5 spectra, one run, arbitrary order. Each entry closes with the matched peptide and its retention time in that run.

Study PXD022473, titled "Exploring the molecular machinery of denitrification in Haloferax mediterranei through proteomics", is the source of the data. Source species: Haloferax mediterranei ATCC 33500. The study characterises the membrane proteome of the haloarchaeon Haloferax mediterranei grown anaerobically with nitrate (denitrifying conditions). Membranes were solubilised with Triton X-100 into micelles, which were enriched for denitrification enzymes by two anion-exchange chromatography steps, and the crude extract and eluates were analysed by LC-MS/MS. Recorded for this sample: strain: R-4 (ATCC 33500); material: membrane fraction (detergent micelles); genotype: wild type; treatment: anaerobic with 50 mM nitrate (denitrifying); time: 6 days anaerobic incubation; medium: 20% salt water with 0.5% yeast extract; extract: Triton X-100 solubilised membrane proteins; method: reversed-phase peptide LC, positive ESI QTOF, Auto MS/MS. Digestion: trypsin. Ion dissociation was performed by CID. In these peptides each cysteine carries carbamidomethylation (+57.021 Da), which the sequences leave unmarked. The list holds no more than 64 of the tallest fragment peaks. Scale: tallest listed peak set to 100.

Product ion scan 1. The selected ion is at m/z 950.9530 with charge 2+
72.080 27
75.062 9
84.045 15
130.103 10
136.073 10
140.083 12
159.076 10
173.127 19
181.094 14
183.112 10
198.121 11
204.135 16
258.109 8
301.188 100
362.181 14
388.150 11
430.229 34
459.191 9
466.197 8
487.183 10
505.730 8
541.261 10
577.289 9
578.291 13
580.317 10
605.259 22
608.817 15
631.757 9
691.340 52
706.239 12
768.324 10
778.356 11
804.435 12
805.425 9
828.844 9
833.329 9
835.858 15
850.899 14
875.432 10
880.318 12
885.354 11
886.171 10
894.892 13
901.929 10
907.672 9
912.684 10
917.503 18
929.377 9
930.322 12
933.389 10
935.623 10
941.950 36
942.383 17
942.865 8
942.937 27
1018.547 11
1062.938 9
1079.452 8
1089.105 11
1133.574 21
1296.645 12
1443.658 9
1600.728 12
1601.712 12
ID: VTEQM[Oxidation]YDTLINFEPGK
Reliability: 99%
Peaks accounted for: 301.188 = y_3, 691.340 = y_6, 941.950 = precursor-H2O²⁺, 430.229 = y_4, 72.080 = imm V, 605.259 = b_5, 1133.574 = y_10, 173.127 = a_2, 917.503 = y_8, 204.135 = y_2, 84.045 = imm E-H2O, 850.899 = y_14²⁺, 1296.645 = y_11, 804.435 = y_7, 1600.728 = b_13, 1018.547 = y_9, 183.112 = b_2-H2O, 541.261 = b_5-CH4SO, 768.324 = b_6, 1443.658 = y_12, 577.289 = y_5, 1079.452 = b_9-H2O, 258.109 = internal-EQ
RT (min): 73.8

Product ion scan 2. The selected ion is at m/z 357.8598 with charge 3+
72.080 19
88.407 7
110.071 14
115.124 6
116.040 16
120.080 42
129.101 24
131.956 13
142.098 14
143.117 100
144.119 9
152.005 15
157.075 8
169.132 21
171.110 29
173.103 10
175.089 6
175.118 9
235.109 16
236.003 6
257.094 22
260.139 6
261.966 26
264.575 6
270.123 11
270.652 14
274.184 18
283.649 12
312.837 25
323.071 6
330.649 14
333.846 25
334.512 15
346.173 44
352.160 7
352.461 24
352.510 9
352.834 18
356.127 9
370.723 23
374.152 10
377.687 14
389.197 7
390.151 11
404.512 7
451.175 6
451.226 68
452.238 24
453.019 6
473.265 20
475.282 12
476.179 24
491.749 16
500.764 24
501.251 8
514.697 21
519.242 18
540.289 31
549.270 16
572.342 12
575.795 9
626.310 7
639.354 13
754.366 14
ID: AVFDVHEVR
Reliability: 98%
Peaks accounted for: 143.117 = a_2, 451.226 = y_7²⁺, 120.080 = imm F, 540.289 = y_4, 171.110 = b_2, 500.764 = y_8²⁺, 72.080 = imm V, 274.184 = y_2, 491.749 = y_8-H2O²⁺, 110.071 = imm H, 270.652 = y_4²⁺, 377.687 = y_6²⁺, 754.366 = y_6, 639.354 = y_5, 175.118 = y_1, 144.119 = a_2 M+1, 352.160 = internal-DVH
RT (min): 41.5

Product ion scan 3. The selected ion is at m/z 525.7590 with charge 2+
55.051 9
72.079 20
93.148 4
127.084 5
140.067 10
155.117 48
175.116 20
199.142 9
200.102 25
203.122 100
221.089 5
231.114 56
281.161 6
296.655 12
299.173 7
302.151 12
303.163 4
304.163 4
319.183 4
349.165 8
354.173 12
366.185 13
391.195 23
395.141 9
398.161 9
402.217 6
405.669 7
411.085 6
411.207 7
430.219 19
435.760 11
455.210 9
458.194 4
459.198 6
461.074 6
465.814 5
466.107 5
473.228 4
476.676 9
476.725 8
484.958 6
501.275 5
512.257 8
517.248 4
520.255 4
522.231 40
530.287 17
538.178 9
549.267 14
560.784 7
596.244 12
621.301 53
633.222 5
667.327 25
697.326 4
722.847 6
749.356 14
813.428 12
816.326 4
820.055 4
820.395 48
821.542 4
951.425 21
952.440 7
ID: VMAQVMSER
Reliability: 99%
Peaks accounted for: 203.122 = a_2, 231.114 = b_2, 621.301 = y_5, 820.395 = y_7, 522.231 = y_4, 200.102 = internal-AQ, 391.195 = y_3, 951.425 = y_8, 72.079 = imm V, 175.116 = y_1, 430.219 = b_4, 749.356 = y_6, 366.185 = y_6-H2O²⁺, 302.151 = b_3, 512.257 = b_5-NH3, 402.217 = a_4, 304.163 = y_2, 517.248 = precursor-NH3²⁺
RT (min): 32.4

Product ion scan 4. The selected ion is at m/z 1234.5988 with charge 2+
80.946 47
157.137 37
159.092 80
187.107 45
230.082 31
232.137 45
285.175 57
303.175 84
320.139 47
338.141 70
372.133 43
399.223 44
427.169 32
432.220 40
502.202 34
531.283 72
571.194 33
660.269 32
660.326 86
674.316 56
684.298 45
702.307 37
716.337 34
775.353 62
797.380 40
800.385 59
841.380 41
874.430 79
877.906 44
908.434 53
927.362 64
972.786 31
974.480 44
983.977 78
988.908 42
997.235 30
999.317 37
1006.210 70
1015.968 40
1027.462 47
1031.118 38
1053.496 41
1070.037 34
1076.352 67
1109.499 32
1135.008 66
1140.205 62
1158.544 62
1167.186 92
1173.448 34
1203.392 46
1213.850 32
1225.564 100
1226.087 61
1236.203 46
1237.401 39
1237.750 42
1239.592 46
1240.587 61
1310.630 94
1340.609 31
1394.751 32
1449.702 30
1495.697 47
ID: ISWDEALTEIAEHVVDEVEAGR
Reliability: 99%
Peaks accounted for: 1225.564 = precursor-H2O²⁺, 1310.630 = y_12, 660.326 = y_6, 303.175 = y_3, 159.092 = imm W, 874.430 = y_8, 983.977 = y_18²⁺, 531.283 = y_5, 338.141 = internal-AEH, 1158.544 = b_10, 775.353 = y_7, 1240.587 = y_11 M+1, 1226.087 = precursor-NH3²⁺, 1027.462 = b_9-H2O, 1495.697 = b_13, 1239.592 = y_11, 232.137 = y_2, 684.298 = b_6-H2O, 797.380 = b_7-H2O, 432.220 = y_4, 702.307 = b_6, 1340.609 = b_12-H2O
RT (min): 141.3

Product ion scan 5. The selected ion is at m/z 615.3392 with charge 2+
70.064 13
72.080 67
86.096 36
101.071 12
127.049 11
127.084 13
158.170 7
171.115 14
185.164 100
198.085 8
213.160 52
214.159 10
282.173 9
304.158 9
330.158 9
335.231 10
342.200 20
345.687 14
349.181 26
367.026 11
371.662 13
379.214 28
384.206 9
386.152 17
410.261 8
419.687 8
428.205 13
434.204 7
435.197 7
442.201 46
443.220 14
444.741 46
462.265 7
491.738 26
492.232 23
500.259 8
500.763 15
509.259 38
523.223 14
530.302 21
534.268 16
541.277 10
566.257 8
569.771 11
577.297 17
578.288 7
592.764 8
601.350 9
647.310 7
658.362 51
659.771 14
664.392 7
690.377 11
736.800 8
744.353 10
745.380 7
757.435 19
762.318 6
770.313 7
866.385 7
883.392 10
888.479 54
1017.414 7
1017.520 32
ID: VIEPTLDISSR
Reliability: 99%
Peaks accounted for: 185.164 = a_2, 72.080 = imm V, 888.479 = y_8, 213.160 = b_2, 444.741 = y_8²⁺, 509.259 = y_9²⁺, 86.096 = imm L/I, 1017.520 = y_9, 349.181 = y_3, 342.200 = b_3, 577.297 = y_5, 345.687 = y_6²⁺, 70.064 = imm P, 690.377 = y_6, 500.259 = y_9-H2O²⁺, 462.265 = y_4
RT (min): 57.0